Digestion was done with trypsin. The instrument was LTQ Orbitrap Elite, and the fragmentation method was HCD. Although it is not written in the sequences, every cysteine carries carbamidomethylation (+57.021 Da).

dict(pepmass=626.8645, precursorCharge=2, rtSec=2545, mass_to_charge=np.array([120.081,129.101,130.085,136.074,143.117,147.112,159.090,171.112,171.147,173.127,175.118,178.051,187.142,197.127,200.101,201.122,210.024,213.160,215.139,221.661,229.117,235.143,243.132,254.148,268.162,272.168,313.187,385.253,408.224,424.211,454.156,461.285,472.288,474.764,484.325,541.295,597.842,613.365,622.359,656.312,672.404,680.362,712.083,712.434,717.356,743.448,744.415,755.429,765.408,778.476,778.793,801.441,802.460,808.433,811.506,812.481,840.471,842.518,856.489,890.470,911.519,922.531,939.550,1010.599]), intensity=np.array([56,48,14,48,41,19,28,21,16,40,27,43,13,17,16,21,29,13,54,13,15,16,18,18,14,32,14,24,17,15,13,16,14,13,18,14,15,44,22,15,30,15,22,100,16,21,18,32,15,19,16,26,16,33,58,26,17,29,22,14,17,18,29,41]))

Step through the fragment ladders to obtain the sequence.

The 2+ precursor at m/z 626.8645 corresponds to a neutral mass of 1251.714 Da.

y ladder, read from the C-terminal end, beginning with water plus a proton (19.018):
y1 175.118: +156.100 = R
y2 272.168: +97.050 = P
y3 385.253: +113.085 = L/I
y4 484.325: +99.072 = V
y5 613.365: +129.040 = E
y6 712.434: +99.069 = V
y7 811.506: +99.072 = V
y8 939.550: +128.044 = Q
y9 1010.599: +71.049 = A
Gap between the last y ion and the whole peptide (MH+): 242.12 = possibly E + L/I, or K + N (order not shown)

b ions read from the N-terminal end; the starting point is a proton (1.007):
b2 243.132: +242.125 = possibly E + L/I, or K + N (order not shown)
b 541.295: +298.163 = a gap that this step does not resolve

So far the sequence reads [242.125]AQVVEVLPR, with masses in place of the unread parts. I and L are not distinguished.

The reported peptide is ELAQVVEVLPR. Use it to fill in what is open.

242.125: EL, 242.127 by calculation
Calculated mass 1251.719 Da; observed 1251.714 Da.

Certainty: 0.99
Interpreted peaks: 712.434 -> y6, 811.506 -> y7, 215.139 -> a2, 613.365 -> y5, 1010.599 -> y9, 272.168 -> y2, 939.550 -> y8, 175.118 -> y1, 385.253 -> y3, 622.359 -> b6-H2O, 484.325 -> y4, 243.132 -> b2, 922.531 -> y8-NH3, 461.285 -> y8-H2O++, 424.211 -> b4-H2O, 313.187 -> int. LAQ, 541.295 -> b5